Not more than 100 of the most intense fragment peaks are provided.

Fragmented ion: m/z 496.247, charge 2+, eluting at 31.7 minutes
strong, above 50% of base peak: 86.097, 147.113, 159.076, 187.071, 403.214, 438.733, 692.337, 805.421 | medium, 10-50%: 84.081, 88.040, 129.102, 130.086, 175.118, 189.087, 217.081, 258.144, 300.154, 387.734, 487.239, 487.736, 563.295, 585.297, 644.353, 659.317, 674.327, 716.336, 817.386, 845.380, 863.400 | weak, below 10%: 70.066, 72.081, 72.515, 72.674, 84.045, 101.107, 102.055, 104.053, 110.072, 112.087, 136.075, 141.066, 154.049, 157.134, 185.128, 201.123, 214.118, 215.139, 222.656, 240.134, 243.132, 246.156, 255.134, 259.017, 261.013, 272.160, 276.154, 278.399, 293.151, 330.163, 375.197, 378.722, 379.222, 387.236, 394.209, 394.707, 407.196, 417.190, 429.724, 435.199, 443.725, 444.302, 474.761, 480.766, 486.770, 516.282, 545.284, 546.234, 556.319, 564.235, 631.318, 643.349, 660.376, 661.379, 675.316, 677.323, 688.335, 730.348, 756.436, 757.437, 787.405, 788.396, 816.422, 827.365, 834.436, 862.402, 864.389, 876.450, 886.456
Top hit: DALERMEK
How sure: very strong
Other possibilities: none
Explained intensity: 77%; Backbone bonds with an ion: 7 of 7; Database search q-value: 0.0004; From protein: Alpha-actinin-3 (Actn3, O88990); Protein positions: 508-515; Observed mass: 990.479 Da
Peak identities: 86.097 (immonium L/I), 159.076 (a2+), 438.733 (y7++), 692.337 (y5+), 403.214 (y6++), 805.421 (y6+), 187.071 (b2+), 147.113 (y1+), 845.380 (b7+), 84.081 (immonium K-NH3), 129.102 (y1-H2O+), 130.086 (y1-NH3+), 563.295 (y4+), 487.736 (precursor-NH3++), 487.239 (precursor-H2O++), 585.297 (b5+), 674.327 (y5-H2O+), 300.154 (b3+), 817.386 (a7+), 258.144 (y2-H2O+), 716.336 (b6+), 88.040 (a1+), 276.154 (y2+), 102.055 (immonium E), 675.316 (y5-NH3+), 157.134 (int. AL-CO), 787.405 (y6-H2O+), 407.196 (y3+), 788.396 (y6-NH3+), 112.087 (immonium R-NH3), 546.234 (int. ERME), 272.160 (a3+), 545.284 (y4-H2O+), 185.128 (int. AL), 876.450 (y7+), 84.045 (immonium E-H2O), 394.209 (y6-H2O++), 243.132 (int. LE), 417.190 (int. ERM), 827.365 (b7-H2O+), 215.139 (int. LE-CO), 429.724 (y7-H2O++), 101.107 (immonium K), 293.151 (b5++), 104.053 (immonium M)

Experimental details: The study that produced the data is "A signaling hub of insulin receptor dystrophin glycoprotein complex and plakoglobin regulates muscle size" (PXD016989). The sample was prepared from Mus musculus. Recorded for this sample: extract: anion exchange (Resource Q) protein complex fraction, SDS-PAGE lane in-gel digest. Cleavage enzyme: trypsin. The instrument was Q Exactive, and the fragmentation method was HCD.